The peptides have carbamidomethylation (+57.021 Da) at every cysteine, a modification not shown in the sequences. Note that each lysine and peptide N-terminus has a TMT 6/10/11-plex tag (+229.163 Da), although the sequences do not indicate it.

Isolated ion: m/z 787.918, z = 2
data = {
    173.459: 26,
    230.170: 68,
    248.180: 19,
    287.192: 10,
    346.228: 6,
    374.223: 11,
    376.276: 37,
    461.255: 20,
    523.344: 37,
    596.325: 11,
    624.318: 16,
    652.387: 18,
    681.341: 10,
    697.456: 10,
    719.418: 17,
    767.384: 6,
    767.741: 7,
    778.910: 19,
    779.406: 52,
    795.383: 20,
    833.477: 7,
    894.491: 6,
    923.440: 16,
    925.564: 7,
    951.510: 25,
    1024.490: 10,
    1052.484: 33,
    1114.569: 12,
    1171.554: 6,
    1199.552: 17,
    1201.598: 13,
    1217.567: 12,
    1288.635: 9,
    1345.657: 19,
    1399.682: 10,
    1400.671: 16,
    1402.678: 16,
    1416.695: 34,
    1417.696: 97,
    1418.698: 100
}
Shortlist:
1. GSSYGNQEFK | 0.99
Modifications: only the fixed ones | Calculated mass: 1573.8142 Da | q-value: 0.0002 | Protein match: 1-acyl-sn-glycerol-3-phosphate acyltransferase gamma (AGPAT3, Q9NRZ7) | Taxon: Homo sapiens | Neutral mass: 1573.821 Da
Matched peaks: {"376.28": "y(1)", "523.34": "y(2)", "652.39": "y(3)", "894.49": "y(5)", "951.51": "y(6)", "1114.57": "y(7)", "1201.60": "y(8)", "1288.64": "y(9)", "287.19": "b(1)", "374.22": "b(2)", "461.26": "b(3)", "624.32": "b(4)", "681.34": "b(5)", "795.38": "b(6)", "923.44": "b(7)", "1052.48": "b(8)", "1199.55": "b(9)", "346.23": "a(2)", "596.33": "a(4)", "767.38": "a(6)", "1024.49": "a(8)", "1171.55": "a(9)", "778.91": "p-H2O^2", "779.41": "p-NH3^2", "230.17": "intact tag"}

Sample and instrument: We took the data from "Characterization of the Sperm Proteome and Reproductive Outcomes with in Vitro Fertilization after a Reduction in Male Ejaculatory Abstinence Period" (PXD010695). This one is from Homo sapiens. Experimental condition: material: sperm from semen; clinical group: normal. Proteins were proteolysed with trypsin. Mass spectrometer Orbitrap Fusion, fragmentation HCD.